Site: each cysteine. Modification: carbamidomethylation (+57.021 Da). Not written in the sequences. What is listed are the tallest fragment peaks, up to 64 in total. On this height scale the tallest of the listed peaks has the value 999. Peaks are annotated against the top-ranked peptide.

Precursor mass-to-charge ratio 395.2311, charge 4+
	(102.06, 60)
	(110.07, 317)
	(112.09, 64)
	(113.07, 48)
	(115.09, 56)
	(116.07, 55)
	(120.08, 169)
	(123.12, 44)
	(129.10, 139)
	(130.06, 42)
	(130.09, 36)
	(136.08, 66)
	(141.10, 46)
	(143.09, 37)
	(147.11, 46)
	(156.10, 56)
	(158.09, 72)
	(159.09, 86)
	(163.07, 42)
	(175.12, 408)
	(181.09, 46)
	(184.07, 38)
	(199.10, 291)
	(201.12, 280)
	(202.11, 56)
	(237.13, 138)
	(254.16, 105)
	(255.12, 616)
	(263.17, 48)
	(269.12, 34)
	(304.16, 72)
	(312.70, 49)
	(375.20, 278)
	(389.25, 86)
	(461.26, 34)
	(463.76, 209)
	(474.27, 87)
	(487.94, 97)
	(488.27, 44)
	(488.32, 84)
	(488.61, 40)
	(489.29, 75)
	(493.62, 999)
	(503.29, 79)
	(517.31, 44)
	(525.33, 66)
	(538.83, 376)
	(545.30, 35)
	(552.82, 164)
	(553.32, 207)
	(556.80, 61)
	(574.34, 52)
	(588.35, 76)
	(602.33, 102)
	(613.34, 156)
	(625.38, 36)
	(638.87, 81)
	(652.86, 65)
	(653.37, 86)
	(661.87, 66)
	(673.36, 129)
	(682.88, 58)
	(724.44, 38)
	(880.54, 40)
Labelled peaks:
y1+ +R: 175.12
y2+ +E: 304.16
y3+ +A: 375.20
y4+ +V: 474.27
y5+ +A: 545.30
y6+ +G: 602.33
y7+ +A: 673.36
y9++ +PR: 463.76
y10++ +W: 556.80
y11++ +L: 613.34
y12+++ +R: 461.26
y13+++ +P: 493.62
b9++: 517.31
b10++ +A: 552.82
y1-NH3+: 158.09
y12-NH3++: 682.88
internal PRLW: 553.32
Imm-E: 102.06
Imm-R-NH3: 112.09
Imm-W: 159.09
Best match: VPRLWPRAGAVAER, secure
Modifications: none
Formula: C71H116N24O17
Theoretical neutral mass: 1576.8950 Da
Share of listed intensity explained: 43%
Source protein: Beta-hexosaminidase subunit alpha (HEXA, P06865)
Precursor neutral mass: 1576.895 Da
Stretches of unproven order: P6-R7

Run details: The sample under study is from Homo sapiens. Conditions of this sample: strain: EBV-transformed B-lymphoblastoid cell line; material: cells; medium: RPMI with 10% fetal calf serum; extract: HLA-DQ bound peptides, anti-DQ affinity purification and acid elution; method: nano-LC C18, Q Exactive data-dependent acquisition, positive mode. Ion dissociation was performed by HCD.